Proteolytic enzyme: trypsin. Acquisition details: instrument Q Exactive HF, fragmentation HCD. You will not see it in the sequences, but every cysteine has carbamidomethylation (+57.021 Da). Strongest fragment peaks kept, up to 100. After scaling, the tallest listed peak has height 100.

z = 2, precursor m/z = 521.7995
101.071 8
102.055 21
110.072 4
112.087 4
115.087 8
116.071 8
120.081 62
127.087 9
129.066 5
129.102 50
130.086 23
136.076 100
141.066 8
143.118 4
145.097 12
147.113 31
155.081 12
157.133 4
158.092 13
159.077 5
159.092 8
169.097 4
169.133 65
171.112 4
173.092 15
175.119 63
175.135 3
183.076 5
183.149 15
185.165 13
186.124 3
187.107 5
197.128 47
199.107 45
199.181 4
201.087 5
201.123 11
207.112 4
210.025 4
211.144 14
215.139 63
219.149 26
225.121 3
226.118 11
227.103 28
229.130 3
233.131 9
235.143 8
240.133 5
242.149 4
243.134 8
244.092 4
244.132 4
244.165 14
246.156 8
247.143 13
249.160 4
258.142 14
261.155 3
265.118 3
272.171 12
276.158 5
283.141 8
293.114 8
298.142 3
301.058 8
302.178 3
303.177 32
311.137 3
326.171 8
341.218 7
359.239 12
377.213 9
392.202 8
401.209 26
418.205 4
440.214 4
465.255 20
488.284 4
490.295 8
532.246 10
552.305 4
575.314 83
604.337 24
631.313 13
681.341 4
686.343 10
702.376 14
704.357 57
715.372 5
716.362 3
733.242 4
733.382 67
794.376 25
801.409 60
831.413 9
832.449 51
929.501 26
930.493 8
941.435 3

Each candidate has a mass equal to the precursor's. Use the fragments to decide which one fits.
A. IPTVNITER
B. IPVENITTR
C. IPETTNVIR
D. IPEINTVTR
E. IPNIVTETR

B, i.e. IPVENITTR. How many b and y ions match? 5 for A, 9 for B, 5 for C, 5 for D and 5 for E.

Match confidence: high, 99%
Matched peaks: imm(E) 102.055, imm(R-NH3) 112.087, y1-NH3 158.092, y1 175.119, a2 183.149, b2 211.144, y3 377.213, y8++ 465.255, y4 490.295, y5 604.337, y6-H2O 715.372, y6 733.382, y7 832.449, y8 929.501